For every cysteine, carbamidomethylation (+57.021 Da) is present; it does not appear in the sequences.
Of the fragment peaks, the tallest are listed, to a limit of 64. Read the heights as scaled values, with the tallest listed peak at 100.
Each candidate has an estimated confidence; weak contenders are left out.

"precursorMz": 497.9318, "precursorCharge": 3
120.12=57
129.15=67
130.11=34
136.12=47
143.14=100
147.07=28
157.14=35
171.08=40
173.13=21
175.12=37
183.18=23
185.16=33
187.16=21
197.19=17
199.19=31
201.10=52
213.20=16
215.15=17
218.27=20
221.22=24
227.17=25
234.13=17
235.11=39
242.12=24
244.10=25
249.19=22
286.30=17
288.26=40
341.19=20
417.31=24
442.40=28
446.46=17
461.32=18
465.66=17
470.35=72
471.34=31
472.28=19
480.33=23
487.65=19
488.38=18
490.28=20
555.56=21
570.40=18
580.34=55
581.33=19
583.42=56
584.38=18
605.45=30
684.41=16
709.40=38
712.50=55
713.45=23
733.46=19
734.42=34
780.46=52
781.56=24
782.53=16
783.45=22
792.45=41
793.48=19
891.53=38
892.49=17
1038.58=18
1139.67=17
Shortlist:
  RIAELEAEYEIR - 99%
Modified residues: none; Chemical formula: C65H106N18O22; Mass error: +0.4 ppm; Share of listed intensity explained: 41%; Protein match: Uncharacterized protein (A0A913WWE5); Order not shown by the fragments: R1-A3
Ions assigned: a1 (129.15), Imm-Y (136.12), y1-H2O (157.14), b3++ (171.08), y1 (175.12), y2 (288.26), b3 (341.19), y3 (417.31), y7-H2O++ (446.46), b4 (470.35), b4 isotope (471.34), y4 (580.34), y4 isotope (581.33), b5 (583.42), b5 isotope (584.38), y5 (709.40), b6 (712.50), b6 isotope (713.45), y6 (780.46), y6 isotope (781.56), b7 (783.45)

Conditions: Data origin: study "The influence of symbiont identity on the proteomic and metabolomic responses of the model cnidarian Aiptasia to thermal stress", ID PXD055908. Sample source (organism): Exaiptasia diaphana. Recorded for this sample: material: host tissue fraction (symbionts removed). Enzymatic digestion was performed using trypsin. Run on Orbitrap Fusion Lumos, fragmented with HCD. The fragment scans are low resolution (about ±0.5 m/z).